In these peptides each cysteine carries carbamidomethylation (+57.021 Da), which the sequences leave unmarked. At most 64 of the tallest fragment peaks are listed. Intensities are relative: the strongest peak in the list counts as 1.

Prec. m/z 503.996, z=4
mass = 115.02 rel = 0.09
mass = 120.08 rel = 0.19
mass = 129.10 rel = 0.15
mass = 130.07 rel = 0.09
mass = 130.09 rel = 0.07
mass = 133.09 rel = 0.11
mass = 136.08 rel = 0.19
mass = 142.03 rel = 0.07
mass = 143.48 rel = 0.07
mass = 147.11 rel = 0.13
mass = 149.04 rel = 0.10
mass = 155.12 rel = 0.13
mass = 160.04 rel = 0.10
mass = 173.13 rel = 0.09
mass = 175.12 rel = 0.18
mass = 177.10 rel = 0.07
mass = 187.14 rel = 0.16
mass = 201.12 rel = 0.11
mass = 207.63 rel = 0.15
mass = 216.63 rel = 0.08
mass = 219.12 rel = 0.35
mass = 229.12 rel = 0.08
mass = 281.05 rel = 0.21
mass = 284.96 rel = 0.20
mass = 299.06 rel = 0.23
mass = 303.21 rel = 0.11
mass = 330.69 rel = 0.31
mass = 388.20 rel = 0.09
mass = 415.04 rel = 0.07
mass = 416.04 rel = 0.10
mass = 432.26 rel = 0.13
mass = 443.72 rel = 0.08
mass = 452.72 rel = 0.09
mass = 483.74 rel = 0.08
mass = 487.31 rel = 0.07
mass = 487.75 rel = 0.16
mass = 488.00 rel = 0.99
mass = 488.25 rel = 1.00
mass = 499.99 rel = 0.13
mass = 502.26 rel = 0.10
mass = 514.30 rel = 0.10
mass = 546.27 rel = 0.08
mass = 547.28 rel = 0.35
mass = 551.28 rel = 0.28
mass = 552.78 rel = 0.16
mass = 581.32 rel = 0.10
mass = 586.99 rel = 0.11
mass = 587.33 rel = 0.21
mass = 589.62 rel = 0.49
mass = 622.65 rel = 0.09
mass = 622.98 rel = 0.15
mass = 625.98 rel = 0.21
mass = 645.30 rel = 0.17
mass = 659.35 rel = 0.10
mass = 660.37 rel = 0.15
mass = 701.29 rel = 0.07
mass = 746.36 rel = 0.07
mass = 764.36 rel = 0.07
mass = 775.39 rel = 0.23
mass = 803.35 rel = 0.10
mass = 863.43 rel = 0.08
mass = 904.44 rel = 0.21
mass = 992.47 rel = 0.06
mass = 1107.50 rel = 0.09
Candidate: M(ox)VN(deam)YREVTVEDLDEKR [0.90]
Modified residues: oxidation on M1 and deamidation on N3; Formula: C84H137N23O32S; Explained intensity: 56%; Backbone bonds with an ion: 12 of 15; Source protein: Chromosome condensation protein dpy-27 (dpy-27, P48996); Protein positions: 857-872; Species: Caenorhabditis elegans; Precursor neutral mass: 2011.955 Da; Order taken from the database: Y4-V7
Peaks accounted for: 136.08 immonium Y, 175.12 y1, 207.63 y3-H2O^2, 216.63 y3^2, 219.12 a2, 303.21 y2, 330.69 y5^2, 388.20 y6^2, 432.26 y3, 443.72 y7-H2O^2, 452.72 y7^2, 488.00 p-CH4SO^4, 488.25 p-CH4SO^4 13C, 502.26 y8^2, 547.28 y4, 551.28 y13^3, 552.78 y9^2, 589.62 y14^3, 622.65 y15^3, 622.98 y15^3 13C, 660.37 y5, 775.39 y6, 904.44 y7

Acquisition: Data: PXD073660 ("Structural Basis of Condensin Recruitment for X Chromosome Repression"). organism=Caenorhabditis elegans. Recorded for this sample: treatment: BS3 cross-linking; dose: 0.5 mM BS3; extract: in-gel trypsin digest of cross-linked bands. Protease for the digest: trypsin. Instrument = Orbitrap Ascend.